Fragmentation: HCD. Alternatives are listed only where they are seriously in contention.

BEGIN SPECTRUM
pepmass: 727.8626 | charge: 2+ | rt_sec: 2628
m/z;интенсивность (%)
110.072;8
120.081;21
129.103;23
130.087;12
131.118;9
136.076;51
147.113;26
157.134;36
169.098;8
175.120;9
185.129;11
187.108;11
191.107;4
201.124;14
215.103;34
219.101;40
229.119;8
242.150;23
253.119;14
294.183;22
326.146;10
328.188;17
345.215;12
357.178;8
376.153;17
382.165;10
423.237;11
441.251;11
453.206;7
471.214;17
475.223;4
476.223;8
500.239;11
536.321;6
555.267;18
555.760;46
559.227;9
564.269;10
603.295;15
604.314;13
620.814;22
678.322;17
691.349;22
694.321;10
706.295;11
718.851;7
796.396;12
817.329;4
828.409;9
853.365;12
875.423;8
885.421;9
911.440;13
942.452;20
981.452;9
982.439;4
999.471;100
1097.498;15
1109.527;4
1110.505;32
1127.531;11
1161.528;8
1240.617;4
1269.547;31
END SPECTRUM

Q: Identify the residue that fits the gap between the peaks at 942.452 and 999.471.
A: Here the gap is 57.019, a match for glycine (G) with its residue mass of 57.021.

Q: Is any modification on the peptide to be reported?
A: Nope.

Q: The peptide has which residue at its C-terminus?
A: Lysine (K)

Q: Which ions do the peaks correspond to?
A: 147.113 y1, 294.183 y2, 441.251 y3, 604.314 y4, 691.349 y5, 828.409 y6, 885.421 y7, 942.452 y8, 999.471 y9, 500.239 y9^2+, 1127.531 y10, 564.269 y10^2+, 1240.617 y11, 620.814 y11^2+, 678.322 y12^2+, 215.103 b2, 328.188 b3, 1161.528 b11, 129.103 y1-18, 130.087 y1-17, 982.439 y9-17, 1109.527 y10-18, 1110.505 y10-17, 555.267 y10-18^2+, 555.760 y10-17^2+, 187.108 a2, 718.851 parent-18^2+, 201.124 internal-DL-28, 229.119 internal-DL, 242.150 internal-LQ, 357.178 internal-DLQ, 110.072 imm(H), 120.081 imm(F), 136.076 imm(Y)

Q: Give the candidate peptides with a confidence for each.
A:
1) VDLQGGGHSYFFK - 0.99

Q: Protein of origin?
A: 72 kDa type IV collagenase (MMP2, P08253), residues 621 to 633.

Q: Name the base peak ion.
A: The peak at m/z 999.471 belongs to y9, i.e. the last 9 residues (GGGHSYFFK), charge 1+.

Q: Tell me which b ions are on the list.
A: b2, b3 and b11.